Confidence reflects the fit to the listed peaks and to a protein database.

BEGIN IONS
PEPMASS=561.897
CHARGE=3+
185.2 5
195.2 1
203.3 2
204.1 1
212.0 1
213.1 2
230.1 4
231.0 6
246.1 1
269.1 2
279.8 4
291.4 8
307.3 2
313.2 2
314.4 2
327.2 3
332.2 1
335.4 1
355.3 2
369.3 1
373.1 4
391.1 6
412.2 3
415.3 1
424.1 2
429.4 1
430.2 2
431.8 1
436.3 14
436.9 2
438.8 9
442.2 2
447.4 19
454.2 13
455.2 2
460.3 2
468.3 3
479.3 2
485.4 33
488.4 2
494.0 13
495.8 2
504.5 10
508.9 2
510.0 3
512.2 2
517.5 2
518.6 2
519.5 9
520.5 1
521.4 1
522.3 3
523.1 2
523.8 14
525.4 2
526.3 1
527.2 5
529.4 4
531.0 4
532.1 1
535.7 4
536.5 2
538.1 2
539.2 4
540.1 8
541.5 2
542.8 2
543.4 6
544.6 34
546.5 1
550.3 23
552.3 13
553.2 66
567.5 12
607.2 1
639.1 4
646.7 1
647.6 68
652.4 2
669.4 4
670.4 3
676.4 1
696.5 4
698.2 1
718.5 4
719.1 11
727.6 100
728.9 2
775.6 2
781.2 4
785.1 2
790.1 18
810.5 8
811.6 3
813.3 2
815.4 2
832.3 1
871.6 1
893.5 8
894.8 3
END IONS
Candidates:
1. DDC[Carbamidomethyl]C[Carbamidomethyl]FDANQPEGKK - confident, 99%
Monoisotopic mass: 1682.6665 Da | From protein: Disintegrin and metalloproteinase domain-containing protein 10 (Adam10, O35598) | Location: 482-495 | Organism: Mus musculus | Order taken from the database: A7-K14
Ions assigned: 231.0 (b2); 391.1 (b3); 436.3 (y8^2); 485.4 (y12^3); 494.0 (y9^2); 523.8 (y13^3); 567.5 (y10^2); 647.6 (y11^2); 727.6 (y12^2); 813.3 (b6)

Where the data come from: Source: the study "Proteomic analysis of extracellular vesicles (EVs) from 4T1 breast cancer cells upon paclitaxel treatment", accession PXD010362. Sample origin: Mus musculus. Instrument = LTQ Orbitrap Elite. Fragments were measured at unit resolution, so match them within 0.5 m/z.